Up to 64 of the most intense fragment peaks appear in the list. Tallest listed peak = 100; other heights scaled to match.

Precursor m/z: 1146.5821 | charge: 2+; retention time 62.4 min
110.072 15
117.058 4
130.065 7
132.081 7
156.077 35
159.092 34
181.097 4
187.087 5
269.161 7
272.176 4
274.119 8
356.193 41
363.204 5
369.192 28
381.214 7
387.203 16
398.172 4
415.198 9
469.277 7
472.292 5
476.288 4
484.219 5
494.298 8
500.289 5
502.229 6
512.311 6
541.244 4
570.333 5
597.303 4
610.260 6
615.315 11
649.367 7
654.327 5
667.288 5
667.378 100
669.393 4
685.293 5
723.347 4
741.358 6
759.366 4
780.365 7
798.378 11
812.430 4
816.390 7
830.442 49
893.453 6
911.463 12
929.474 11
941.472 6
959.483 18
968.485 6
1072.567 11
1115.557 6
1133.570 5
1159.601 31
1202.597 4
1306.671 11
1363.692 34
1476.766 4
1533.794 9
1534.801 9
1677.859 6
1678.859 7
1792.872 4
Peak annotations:
156.077 y_1
269.161 y_2
356.193 y_3
469.277 y_4
667.378 y_6
830.442 y_7
959.483 y_8
1072.567 y_9
1159.601 y_10
1306.671 y_11
1363.692 y_12
1476.766 y_13
1533.794 y_14
1677.859 y_16
1792.872 y_17
387.203 b_3
500.289 b_4
615.315 b_5
759.366 b_7
816.390 b_8
929.474 b_9
1133.570 b_11
649.367 y_6-H2O
812.430 y_7-H2O
941.472 y_8-H2O
369.192 b_3-H2O
597.303 b_5-H2O
654.327 b_6-H2O
741.358 b_7-H2O
798.378 b_8-H2O
911.463 b_9-H2O
968.485 b_10-H2O
1115.557 b_11-H2O
1202.597 b_12-H2O
472.292 a_4
274.119 SW internal
415.198 WLD internal
502.229 SWLD internal
512.311 PTISL internal
110.072 immonium H
159.092 immonium W
1534.801 y_14 isotope
1678.859 y_16 isotope
Likeliest peptide: LSWLDGSGLGFSLEYPTISLH
Reliability: 0.99
Modifications: none
Molecular formula: C107H158N24O32
Monoisotopic mass: 2291.1474 Da
Cleavages seen: 16 of 20
Residues whose order the peaks leave open: L1-W3, G6-S7, P16-T17

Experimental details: Sampled organism(s): Homo sapiens. Fragmentation: HCD.